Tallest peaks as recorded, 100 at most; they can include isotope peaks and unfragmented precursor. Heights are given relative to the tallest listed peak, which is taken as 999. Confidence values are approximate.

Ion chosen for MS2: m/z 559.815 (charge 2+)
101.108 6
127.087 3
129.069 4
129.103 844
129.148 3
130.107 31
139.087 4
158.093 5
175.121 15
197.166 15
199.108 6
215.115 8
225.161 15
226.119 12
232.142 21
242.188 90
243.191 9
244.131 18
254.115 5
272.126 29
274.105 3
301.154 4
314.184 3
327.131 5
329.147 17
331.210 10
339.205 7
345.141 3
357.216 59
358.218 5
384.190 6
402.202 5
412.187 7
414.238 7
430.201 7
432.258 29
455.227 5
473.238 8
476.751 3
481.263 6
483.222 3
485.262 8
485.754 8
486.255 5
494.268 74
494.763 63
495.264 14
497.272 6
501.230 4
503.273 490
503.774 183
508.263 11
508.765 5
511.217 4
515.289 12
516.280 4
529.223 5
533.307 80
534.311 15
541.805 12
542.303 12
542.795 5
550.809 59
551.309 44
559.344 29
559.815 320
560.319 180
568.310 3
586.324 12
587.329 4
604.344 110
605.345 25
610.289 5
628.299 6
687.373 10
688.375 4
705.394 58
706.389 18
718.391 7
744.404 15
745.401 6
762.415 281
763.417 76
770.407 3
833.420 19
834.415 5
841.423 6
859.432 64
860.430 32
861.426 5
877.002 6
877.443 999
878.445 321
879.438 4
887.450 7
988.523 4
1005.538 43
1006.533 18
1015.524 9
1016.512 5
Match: IKDGTATTVGR (prob. 0.99)
Monoisotopic mass: 1117.6091 Da
Share of listed intensity explained: 76%
Bond coverage: 10 of 10
Protein match: 2-isopropylmalate synthase (leuA, A0A4P6HM07)
Measured neutral mass: 1117.615 Da
Residues whose order the peaks leave open: none
Peak labels: 877.44 -> y(9)+, 503.27 -> y(10)++, 878.45 -> y(9)+ iso1, 559.82 -> prec++, 762.42 -> y(8)+, 503.77 -> y(10)++ iso1, 560.32 -> prec++ iso1, 604.34 -> y(6)+, 242.19 -> b(2)+, 533.31 -> y(5)+, 763.42 -> y(8)+ iso1, 494.27 -> y(10)-H2O++, 859.43 -> y(9)-H2O+, 494.76 -> y(10)-NH3++, 550.81 -> prec-H2O++, 357.22 -> b(3)+, 705.39 -> y(7)+, 551.31 -> prec-H2O++ iso1, 1005.54 -> y(10)+, 860.43 -> y(9)-H2O+ iso1, 432.26 -> y(4)+, 605.35 -> y(6)+ iso1, 232.14 -> y(2)+, 1006.53 -> y(10)+ iso1, 244.13 -> int. KD, 175.12 -> y(1)+, 534.31 -> y(5)+ iso1, 225.16 -> b(2)-NH3+, 744.40 -> y(8)-H2O+, 495.26 -> y(10)-NH3++ iso1, 515.29 -> b(5)+, 586.32 -> b(6)+, 687.37 -> b(7)+, 331.21 -> y(3)+, 243.19 -> b(2)+ iso1, 215.12 -> y(2)-NH3+, 414.24 -> b(4)+, 339.21 -> b(3)-H2O+, 497.27 -> b(5)-H2O+, 745.40 -> y(8)-H2O+ iso1, 101.11 -> immonium K, 358.22 -> b(3)+ iso1, 158.09 -> y(1)-NH3+, 402.20 -> int. KDGT, 861.43 -> y(9)-H2O+ iso2, 587.33 -> b(6)+ iso1, 688.38 -> b(7)+ iso1, 301.15 -> int. KDG, 516.28 -> y(5)-NH3+, 770.41 -> b(8)-H2O+, 274.11 -> int. DGT, 345.14 -> int. DGTA, 314.18 -> y(3)-NH3+, 568.31 -> b(6)-H2O+

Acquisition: Mid-exponential cells pelleted, sonicated, reduced (DTT), urea-denatured, acrylamide-alkylated, protein aggregation capture on magnetic beads, on-bead trypsin digestion, C8 cleanup; label-free nLC-MS/MS on Orbitrap Exploris 480. Recorded for this sample: material: cells; genotype: wild type; treatment: electron donor: ethanol; dose: 20 mM; medium: sulfate basal medium with cobalt and vitamin B12; time: mid-exponential phase. enzyme=trypsin. Measured on Orbitrap Exploris 480 (HCD).